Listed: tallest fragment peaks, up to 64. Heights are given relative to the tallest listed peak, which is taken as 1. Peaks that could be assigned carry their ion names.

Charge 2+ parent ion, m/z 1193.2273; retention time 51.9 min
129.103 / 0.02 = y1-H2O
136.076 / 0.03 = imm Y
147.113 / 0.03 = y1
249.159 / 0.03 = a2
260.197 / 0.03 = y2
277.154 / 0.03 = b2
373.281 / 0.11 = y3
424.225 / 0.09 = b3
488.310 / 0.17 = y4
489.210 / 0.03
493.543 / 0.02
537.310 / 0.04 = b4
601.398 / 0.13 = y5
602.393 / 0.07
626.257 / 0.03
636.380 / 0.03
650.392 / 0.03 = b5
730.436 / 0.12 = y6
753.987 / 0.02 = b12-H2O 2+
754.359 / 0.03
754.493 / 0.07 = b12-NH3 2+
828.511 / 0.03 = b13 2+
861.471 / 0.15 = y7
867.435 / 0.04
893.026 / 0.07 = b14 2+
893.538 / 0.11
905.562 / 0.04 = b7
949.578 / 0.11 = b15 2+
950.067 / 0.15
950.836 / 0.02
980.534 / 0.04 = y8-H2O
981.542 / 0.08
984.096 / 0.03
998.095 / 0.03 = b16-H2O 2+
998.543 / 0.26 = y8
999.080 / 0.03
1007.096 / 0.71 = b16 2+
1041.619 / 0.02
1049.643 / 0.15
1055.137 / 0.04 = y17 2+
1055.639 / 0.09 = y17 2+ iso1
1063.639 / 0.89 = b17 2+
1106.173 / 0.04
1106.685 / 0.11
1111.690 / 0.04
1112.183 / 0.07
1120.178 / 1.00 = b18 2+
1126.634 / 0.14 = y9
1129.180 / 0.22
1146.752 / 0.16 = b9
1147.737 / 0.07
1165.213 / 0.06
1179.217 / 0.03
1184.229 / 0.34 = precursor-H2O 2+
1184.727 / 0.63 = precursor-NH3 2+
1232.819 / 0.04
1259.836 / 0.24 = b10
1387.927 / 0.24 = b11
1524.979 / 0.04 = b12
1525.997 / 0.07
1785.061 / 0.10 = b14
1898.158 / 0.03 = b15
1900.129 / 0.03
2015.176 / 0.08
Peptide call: IYFLLVRIKIKHMEIDIIK
P(correct): 99%
Mods: none
Formula: C115H193N27O25S
Theoretical neutral mass: 2384.4382 Da
Precursor mass error: +0.8 ppm
Cleavages seen: 15 of 18
Protein match: Vacuolar protein sorting-associated protein 26B (VPS26B, Q4G0F5)
Taxon: Homo sapiens
Precursor neutral mass: 2384.440 Da
Residues whose order the peaks leave open: I1-Y2, V6-R7, I8-K9

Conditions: Taxonomy: Homo sapiens. The enzyme used for digestion was trypsin. Fragmentation technique: HCD.